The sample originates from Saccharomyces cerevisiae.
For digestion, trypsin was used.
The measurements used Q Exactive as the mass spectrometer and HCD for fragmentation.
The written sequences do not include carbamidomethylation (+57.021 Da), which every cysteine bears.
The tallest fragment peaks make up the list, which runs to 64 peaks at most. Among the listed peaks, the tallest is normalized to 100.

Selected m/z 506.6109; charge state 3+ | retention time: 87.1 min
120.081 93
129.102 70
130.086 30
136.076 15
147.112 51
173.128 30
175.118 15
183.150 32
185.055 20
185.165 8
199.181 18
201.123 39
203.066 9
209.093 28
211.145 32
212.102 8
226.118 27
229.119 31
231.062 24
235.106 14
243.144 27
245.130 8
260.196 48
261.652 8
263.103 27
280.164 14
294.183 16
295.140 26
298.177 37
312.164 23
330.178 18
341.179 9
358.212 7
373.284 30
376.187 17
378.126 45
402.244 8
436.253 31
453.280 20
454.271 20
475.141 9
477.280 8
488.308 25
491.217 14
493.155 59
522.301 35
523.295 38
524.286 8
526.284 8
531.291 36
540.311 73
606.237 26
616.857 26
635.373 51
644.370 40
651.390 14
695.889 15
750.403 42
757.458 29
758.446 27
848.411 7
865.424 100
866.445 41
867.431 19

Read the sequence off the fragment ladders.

The precursor appears at m/z 506.6109 with charge 3+; its neutral mass is 1516.811 Da.

y series, C-terminal end first, starting from the mass of water plus a proton (19.018):
y1 147.112: +128.094 = K
y2 260.196: +113.084 = L/I
y3 373.284: +113.088 = L/I
y4 488.308: +115.024 = D
y5 635.373: +147.065 = F
y6 750.403: +115.030 = D
y7 865.424: +115.021 = D
Remaining mass between the last y ion and MH+: 652.39 = an unassigned stretch

b series from the N-terminal end, starting value H+ (1.007):
b2 243.144: +242.137 = tentatively E + L/I, or K + N, order unknown
b4 453.280: +210.136 = tentatively L/I + P, order unknown
b5 540.311: +87.031 = S

The complement of y 865.424 lies 113.09 from b 540.311: L/I

Reading, N- to C-terminus: (242.137 Da)(210.136 Da)SLDDFDLLK (unresolved stretches are given as masses). I and L are not distinguished.

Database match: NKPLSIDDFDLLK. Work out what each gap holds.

The gap of 242.137 is NK, calculated 242.138.
The gap of 210.136 is PL, calculated 210.137.
The whole peptide comes to 1516.814 Da, against 1516.811 measured.

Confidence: 99%
Peak labels:
imm F	120.081
y1-18	129.102
y1-17	130.086
y1	147.112
int LS-28	173.128
int PL-28	183.150
int LS	201.123
int DD-28	203.066
int PL	211.145
b2-17	226.118
int ID	229.119
int DD	231.062
int DF-28	235.106
b2	243.144
y2	260.196
b5-18^2	261.652
int DF	263.103
int PLS-18	280.164
int PLS	298.177
y3	373.284
int FDL	376.187
int DDF	378.126
b4-17	436.253
b4	453.280
y4	488.308
int DDFD	493.155
b5-18	522.301
int PLSID	526.284
b5	540.311
y5	635.373
y6	750.403
y7	865.424